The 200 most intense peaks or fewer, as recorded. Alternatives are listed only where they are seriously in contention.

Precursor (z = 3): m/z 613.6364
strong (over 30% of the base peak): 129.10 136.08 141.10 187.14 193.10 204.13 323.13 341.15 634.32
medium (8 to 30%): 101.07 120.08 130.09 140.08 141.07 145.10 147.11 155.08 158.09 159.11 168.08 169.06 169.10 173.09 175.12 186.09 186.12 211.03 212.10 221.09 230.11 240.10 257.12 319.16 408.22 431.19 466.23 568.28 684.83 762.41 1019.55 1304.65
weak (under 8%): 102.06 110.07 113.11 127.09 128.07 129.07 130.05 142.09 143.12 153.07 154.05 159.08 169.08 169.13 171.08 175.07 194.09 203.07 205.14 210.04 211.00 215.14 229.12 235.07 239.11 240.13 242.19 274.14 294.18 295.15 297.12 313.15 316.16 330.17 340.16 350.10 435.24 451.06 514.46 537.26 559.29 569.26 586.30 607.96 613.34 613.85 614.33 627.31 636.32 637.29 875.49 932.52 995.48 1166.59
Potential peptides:
- QGATLDSM(ox)SGLKPAFD(cam)K [moderate, 75%]
Measured neutral mass: 1837.887 Da
Marked peaks: y1 at 147.11 | y2 at 319.16 | y3 at 466.23 | y4 at 537.26 | y5 at 634.32 | y6 at 762.41 | y7 at 875.49 | y8 at 932.52 | y9 at 1019.55 | y10 at 1166.59 | y11^2+ at 627.31 | y12^2+ at 684.83 | b2 at 186.09 | b3 at 257.12 | y1-H2O at 129.10 | y1-NH3 at 130.09 | y12-CH4SO at 1304.65 | b2-H2O at 168.08 | b2-NH3 at 169.06 | b3-H2O at 239.11 | b3-NH3 at 240.10 | b4-H2O at 340.16 | b4-NH3 at 341.15 | b6-H2O at 568.28 | a1 at 101.07 | a2 at 158.09 | prec-NH3^3+ at 607.96 | int(GAT-H2O) at 212.10 | int(GAT) at 230.11 | int(PAF) at 316.16 | int(TLD) at 330.17 | int(DSM(ox)) at 350.10 | F immonium at 120.08

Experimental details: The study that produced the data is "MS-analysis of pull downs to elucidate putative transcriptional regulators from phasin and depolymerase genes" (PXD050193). Species sampled: Cupriavidus necator H16. The digestion used trypsin. Instrument = Q Exactive HF. Processing: isotope clusters collapsed and converted to charge 1; other peaks left as measured.